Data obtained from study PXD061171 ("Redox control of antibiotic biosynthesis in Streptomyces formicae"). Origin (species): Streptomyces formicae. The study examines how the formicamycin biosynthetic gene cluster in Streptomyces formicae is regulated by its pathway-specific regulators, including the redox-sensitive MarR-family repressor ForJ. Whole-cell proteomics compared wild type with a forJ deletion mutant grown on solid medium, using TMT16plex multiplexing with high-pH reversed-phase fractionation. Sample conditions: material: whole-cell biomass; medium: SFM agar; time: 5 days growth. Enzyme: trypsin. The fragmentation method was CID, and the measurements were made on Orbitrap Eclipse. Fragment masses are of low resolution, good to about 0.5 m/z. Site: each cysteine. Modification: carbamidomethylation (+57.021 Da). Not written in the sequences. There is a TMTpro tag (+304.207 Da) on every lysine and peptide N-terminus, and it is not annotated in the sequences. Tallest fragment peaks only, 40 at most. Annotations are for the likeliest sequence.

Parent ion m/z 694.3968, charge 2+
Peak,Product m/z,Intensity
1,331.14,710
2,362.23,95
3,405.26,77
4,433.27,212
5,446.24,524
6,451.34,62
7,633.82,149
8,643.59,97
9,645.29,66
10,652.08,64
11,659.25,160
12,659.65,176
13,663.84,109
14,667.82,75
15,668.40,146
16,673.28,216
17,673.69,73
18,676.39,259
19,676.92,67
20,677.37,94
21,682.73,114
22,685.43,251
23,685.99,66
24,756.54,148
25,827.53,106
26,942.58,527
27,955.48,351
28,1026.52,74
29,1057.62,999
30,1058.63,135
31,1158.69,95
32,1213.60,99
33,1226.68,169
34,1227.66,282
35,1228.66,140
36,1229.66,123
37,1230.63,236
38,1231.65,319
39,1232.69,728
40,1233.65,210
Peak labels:
y(3) +GVR: 331.14
y(4) +D: 446.24
y(9): 955.48
y(10) +A: 1026.52
b(1) +G: 362.23
b(2) +A: 433.27
b(4) +PL: 643.59
b(5) +L: 756.54
b(6) +A: 827.53
b(7) +D: 942.58
b(8) +D: 1057.62
b(10) +GV: 1213.60
a(2): 405.26
parent-H2O++: 685.43
b(8) M+1: 1058.63
Suggested sequence: GAPLLADDGVR
Confidence in the match: confident, 99%
Modifications: only the fixed ones | Theoretical neutral mass: 1386.7792 Da | Precursor mass error: -0.1 ppm | Matched intensity: 51% | Bond coverage: 8 of 10 | Source protein: Secreted protein (KY5_7565, A0A291QM91) | Residues: 296-306 | Measured neutral mass: 1386.779 Da | Termini: one end was not made by the enzyme